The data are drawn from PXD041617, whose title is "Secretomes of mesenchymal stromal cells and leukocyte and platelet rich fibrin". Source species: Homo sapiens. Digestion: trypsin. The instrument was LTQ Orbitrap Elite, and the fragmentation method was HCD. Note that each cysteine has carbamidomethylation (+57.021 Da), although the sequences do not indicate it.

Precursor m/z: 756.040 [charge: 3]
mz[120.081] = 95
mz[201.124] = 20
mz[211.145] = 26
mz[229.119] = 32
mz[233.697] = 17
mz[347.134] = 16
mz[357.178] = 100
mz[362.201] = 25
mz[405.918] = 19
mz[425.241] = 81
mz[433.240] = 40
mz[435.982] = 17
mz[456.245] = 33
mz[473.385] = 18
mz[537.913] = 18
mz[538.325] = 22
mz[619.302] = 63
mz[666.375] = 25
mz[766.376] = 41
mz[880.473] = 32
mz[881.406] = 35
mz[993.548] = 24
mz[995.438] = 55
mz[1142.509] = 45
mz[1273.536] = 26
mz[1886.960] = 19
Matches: {"VEQVPIVDIMFNDFGEASQK": "99%"}
Modifications: none; Formula: C101H156N24O33S; Backbone bonds with an ion: 13 of 19; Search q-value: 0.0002; From protein: Collagen alpha-1(V) chain (COL5A1, P20908); Location: 1807-1826; Taxon: Homo sapiens
Assignments: 362.201 is y3+, 433.240 is y4+, 619.302 is y6+, 766.376 is y7+, 881.406 is y8+, 995.438 is y9+, 1142.509 is y10+, 1273.536 is y11+, 229.119 is b2+, 357.178 is b3+, 456.245 is b4+, 666.375 is b6+, 880.473 is b8+, 993.548 is b9+, 201.124 is a2+, 211.145 is int(PI), 425.241 is int(PIVD), 538.325 is int(PIVDI), 120.081 is imm. F